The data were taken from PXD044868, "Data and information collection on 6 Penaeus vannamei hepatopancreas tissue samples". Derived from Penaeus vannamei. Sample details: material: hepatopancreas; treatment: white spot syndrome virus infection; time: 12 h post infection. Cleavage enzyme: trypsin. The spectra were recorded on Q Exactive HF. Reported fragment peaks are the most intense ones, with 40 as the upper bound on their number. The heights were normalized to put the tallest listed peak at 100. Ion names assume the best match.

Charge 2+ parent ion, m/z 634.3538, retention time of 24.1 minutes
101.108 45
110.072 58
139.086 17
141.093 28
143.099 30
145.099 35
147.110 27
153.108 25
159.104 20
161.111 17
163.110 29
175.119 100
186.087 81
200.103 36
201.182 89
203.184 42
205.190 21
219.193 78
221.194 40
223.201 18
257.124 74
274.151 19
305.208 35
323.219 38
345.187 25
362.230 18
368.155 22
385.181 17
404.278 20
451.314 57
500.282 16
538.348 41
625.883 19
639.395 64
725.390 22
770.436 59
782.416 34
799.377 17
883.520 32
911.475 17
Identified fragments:
m/z 451.314: y1 +K[iTRAQ8plex]
m/z 538.348: y2 +S
m/z 639.395: y3 +T
m/z 770.436: y4 +M
m/z 883.520: y5 +L
m/z 186.087: b2 +AN
m/z 257.124: b3 +A
m/z 385.181: b4 +Q
m/z 368.155: b4-NH3
m/z 799.377: b8-H2O
Suggested sequence: ANAQLMTSK[iTRAQ8plex], 0.99
Mods: an iTRAQ 8-plex tag on K9; Theoretical neutral mass: 1266.6909 Da; Intensity explained: 31%; Backbone bonds with an ion: 7 of 8; From protein: Putative adenosine deaminase CECR1-like (C7M84_016425, A0A3R7MMM0); Observed mass: 1266.693 Da; Residues whose order the peaks leave open: A1-N2